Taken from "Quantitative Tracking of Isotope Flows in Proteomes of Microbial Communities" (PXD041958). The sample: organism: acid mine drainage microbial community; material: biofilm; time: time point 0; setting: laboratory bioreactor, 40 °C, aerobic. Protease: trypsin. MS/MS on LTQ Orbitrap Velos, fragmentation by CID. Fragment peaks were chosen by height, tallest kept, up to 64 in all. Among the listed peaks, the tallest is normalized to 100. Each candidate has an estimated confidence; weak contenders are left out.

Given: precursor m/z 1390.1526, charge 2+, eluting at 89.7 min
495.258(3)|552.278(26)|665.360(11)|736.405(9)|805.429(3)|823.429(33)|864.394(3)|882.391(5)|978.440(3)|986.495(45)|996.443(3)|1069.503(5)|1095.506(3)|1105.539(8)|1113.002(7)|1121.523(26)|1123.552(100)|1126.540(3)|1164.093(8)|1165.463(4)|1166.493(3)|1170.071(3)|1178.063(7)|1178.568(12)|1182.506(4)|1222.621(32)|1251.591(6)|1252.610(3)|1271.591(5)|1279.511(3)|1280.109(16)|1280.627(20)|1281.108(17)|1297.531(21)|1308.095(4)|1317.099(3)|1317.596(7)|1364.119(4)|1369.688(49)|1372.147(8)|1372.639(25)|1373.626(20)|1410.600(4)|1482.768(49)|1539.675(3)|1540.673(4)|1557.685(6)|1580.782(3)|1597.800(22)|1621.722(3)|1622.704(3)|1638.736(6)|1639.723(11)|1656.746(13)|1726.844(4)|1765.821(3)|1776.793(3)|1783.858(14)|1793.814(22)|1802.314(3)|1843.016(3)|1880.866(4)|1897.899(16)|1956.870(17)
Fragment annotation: 1123.552 is y11, 1482.768 is y14, 1369.688 is y13, 986.495 is y10, 823.429 is y9, 1222.621 is y12, 552.278 is y6, 1121.523 is y21++, 1597.800 is y15, 1793.814 is b16, 1297.531 is b12, 1956.870 is b17, 1897.899 is y18, 1280.109 is y24++, 1783.858 is y17, 1656.746 is b15, 1178.568 is y22++ isotope, 665.360 is y7, 1639.723 is b15-NH3, 736.405 is y8, 1105.539 is y11-H2O, 1178.063 is y22++, 1113.002 is y21-NH3++, 1317.596 is b25++ isotope, 1638.736 is b15-H2O, 1557.685 is b14, 1251.591 is y23++, 1271.591 is y24-NH3++, 882.391 is b8, 1069.503 is y20-NH3++, 1726.844 is y16, 1540.673 is b14-NH3, 1880.866 is y18-NH3, 1308.095 is b25-H2O++, 1182.506 is b11, 1410.600 is b13, 996.443 is b9, 1776.793 is b16-NH3, 1317.099 is b25++, 1279.511 is b12-H2O, 1539.675 is b14-H2O, 495.258 is y5, 978.440 is b9-H2O, 1765.821 is a16, 1580.782 is y15-NH3, 864.394 is b8-H2O
Likeliest peptide: GYGFISQENGEDIFVHYSAIGGSGFK
Conf.: confident
PTMs: none; Monoisotopic mass: 2778.2926 Da; Mass error: -0.7 ppm; Bond coverage: 19 of 25; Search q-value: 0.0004; Stretches of unproven order: G1-Y2, S6-E8, G22-F25